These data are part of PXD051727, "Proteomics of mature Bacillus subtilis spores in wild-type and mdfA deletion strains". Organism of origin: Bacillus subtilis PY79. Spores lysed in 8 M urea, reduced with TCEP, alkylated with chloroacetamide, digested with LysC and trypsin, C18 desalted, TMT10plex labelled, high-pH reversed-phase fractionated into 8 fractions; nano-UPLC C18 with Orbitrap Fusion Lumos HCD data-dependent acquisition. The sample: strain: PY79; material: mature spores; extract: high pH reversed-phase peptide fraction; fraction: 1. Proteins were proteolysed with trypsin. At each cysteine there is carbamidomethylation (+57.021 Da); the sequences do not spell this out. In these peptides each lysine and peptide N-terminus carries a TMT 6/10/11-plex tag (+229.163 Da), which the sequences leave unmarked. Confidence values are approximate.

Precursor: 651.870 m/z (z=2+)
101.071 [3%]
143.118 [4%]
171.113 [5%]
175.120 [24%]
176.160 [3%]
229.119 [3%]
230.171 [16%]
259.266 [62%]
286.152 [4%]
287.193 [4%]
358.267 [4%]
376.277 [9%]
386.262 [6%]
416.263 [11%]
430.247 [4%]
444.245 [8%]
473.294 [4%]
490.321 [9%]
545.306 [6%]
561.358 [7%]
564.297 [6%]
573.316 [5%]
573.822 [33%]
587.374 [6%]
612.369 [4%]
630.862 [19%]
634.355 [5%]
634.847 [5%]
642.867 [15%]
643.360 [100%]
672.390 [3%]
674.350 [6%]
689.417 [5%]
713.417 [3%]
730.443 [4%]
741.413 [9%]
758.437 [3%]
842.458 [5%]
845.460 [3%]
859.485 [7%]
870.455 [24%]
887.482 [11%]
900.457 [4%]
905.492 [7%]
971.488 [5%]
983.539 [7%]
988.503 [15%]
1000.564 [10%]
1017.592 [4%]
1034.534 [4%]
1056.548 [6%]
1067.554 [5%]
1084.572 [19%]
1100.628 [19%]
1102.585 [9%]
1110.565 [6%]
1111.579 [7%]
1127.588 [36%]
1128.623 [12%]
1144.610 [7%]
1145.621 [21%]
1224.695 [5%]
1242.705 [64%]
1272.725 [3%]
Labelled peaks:
  643.360 precursor-NH3++
  175.120 y(1)
  870.455 b(6)-NH3
  1100.628 a(8)
  230.171 tag ion
  642.867 precursor-H2O++
  1128.623 b(8)
  887.482 b(6)
  416.263 y(3)
  1000.564 b(7)
  741.413 b(5)-NH3
  444.245 b(6)++
  983.539 b(7)-NH3
  859.485 a(6)
  545.306 y(4)
  674.350 y(5)
  386.262 b(2)
  358.267 a(2)
  612.369 b(4)-NH3
  473.294 b(3)
  730.443 a(5)
  287.193 b(1)
  900.457 y(7)-NH3
  286.152 y(2)-NH3
  758.437 b(5)
  101.071 immonium Q
Putative peptide: GVSREEIQR (very strong)
Chemical formula: C51[13C]4H96N17[15N]O18
Monoisotopic mass: 1301.7255 Da
Cleavages seen: 8 of 8
Source protein: Elongation factor Tu (tuf, P33166)
Location: 283-291
Species: Bacillus subtilis
Measured neutral mass: 1301.725 Da
Residues whose order the peaks leave open: none